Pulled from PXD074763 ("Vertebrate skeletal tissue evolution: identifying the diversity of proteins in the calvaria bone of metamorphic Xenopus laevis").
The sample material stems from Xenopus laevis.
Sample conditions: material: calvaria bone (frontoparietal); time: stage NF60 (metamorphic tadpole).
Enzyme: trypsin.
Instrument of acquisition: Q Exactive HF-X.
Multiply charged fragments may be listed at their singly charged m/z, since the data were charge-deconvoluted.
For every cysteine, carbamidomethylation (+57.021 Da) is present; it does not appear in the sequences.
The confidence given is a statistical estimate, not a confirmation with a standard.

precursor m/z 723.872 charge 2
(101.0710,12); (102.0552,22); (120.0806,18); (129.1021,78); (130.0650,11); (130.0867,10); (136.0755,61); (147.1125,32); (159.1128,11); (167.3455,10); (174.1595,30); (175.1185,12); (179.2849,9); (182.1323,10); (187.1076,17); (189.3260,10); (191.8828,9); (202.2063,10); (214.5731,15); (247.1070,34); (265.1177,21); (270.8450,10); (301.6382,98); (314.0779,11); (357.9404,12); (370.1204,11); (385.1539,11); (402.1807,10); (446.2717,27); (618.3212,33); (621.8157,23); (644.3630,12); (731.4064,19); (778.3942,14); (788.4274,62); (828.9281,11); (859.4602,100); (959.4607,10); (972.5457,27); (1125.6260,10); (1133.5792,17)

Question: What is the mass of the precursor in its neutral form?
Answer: (m/z − 1.00728) × 2 = 1445.729 Da.

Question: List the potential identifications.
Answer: SVQCLAGIGDTLGR (99%)

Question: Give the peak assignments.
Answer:
y9+	859.46
y8+	788.43
y6+	618.32
y10+	972.55
y4+	446.27
y12-H2O++	621.82
y7+	731.41
b2+	187.11
y1+	175.12
immonium Q	101.07
a2+	159.11
QCL internal	402.18

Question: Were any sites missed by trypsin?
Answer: None present.

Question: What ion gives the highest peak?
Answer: m/z 859.4602 = y9+; the last 9 residues (AGIGDTLGR), charge 1+.

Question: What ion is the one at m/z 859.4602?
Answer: m/z 859.4602 corresponds to y9+, i.e. the last 9 residues (AGIGDTLGR), charge 1+.